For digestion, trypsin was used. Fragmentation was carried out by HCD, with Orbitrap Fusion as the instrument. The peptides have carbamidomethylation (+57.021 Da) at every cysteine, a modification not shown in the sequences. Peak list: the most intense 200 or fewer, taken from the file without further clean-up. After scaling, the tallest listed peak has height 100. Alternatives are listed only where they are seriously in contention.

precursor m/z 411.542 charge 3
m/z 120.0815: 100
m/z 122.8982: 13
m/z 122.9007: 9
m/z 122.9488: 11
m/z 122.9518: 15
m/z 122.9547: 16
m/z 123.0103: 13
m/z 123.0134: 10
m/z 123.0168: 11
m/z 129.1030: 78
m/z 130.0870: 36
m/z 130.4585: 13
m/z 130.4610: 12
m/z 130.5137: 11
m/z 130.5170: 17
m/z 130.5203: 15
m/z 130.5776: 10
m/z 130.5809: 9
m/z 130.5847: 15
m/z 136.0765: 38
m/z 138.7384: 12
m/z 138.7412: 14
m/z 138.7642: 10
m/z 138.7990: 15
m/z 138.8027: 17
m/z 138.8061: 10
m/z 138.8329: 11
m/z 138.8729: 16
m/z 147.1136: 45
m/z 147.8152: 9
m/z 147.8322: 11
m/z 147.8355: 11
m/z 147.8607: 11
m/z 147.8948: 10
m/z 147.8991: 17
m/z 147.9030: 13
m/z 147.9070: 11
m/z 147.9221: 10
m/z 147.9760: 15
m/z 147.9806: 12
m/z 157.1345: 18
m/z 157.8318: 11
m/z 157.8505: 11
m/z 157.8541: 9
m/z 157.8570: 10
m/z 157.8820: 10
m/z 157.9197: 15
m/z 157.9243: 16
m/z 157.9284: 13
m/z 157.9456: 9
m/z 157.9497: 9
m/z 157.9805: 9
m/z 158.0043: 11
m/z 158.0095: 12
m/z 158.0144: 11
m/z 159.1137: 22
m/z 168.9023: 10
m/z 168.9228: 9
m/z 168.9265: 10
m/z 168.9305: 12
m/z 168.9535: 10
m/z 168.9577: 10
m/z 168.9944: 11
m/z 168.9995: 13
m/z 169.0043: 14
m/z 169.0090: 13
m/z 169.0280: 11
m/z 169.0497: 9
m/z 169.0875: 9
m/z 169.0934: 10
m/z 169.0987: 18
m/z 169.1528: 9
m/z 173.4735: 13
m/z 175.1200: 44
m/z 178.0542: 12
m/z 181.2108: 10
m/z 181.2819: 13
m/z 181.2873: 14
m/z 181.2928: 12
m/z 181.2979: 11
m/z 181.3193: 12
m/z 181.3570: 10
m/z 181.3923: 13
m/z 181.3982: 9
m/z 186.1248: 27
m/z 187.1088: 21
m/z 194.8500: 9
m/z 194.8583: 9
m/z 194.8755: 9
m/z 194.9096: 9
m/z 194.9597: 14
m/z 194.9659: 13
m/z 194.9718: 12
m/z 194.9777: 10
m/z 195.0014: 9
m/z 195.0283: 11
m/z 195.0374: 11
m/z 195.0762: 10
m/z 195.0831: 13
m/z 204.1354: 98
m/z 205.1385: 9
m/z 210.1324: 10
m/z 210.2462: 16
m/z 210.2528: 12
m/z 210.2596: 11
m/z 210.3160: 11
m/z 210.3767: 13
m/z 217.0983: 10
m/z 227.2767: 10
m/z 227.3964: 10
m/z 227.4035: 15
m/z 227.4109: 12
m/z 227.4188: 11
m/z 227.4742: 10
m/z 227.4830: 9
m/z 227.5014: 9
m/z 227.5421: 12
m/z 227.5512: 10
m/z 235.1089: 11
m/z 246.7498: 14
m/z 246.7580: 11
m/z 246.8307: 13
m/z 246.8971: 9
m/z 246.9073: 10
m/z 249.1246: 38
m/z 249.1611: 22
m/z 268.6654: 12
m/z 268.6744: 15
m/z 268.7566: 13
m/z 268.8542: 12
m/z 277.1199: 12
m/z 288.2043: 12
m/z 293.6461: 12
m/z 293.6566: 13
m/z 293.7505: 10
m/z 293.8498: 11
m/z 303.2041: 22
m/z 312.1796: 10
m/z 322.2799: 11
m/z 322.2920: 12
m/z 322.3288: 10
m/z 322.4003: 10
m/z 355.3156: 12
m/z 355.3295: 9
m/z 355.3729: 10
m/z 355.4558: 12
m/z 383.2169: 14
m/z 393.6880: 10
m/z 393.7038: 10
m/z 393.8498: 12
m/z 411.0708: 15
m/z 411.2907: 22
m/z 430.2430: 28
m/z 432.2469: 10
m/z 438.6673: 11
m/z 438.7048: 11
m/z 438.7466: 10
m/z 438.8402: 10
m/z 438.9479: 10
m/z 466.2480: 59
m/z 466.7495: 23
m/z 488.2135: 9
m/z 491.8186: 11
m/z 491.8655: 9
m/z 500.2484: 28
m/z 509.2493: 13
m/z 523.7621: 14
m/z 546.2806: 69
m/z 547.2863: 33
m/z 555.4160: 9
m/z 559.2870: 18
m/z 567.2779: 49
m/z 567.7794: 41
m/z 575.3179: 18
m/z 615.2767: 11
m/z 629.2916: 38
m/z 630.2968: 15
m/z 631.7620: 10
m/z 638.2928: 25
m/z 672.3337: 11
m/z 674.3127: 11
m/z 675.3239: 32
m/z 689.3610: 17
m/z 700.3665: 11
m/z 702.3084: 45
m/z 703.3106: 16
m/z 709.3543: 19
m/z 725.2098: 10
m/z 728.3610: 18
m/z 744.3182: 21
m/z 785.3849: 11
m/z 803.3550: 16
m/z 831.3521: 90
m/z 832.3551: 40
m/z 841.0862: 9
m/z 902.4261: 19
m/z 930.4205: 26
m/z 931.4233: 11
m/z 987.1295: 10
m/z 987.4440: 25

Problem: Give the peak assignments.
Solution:
| m/z | ion |
|---|---|
| 129.10 | y1-H2O |
| 130.09 | y1-NH3 |
| 147.11 | y1 |
| 159.11 | a2 |
| 169.10 | b2-H2O |
| 186.12 | y2-H2O |
| 187.11 | b2 |
| 204.14 | y2 |
| 205.14 | y2 iso1 |
| 303.20 | y3 |
| 432.25 | y4 |
| 466.25 | y8²⁺ |
| 466.75 | y8²⁺ iso1 |
| 523.76 | y9²⁺ |
| 567.28 | y10²⁺ |
| 567.78 | y10²⁺ iso1 |
| 902.43 | a8 |
| 930.42 | b8 |
| 931.42 | b8 iso1 |

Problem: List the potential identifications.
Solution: VSDERVDEVGK (confidence 0.99)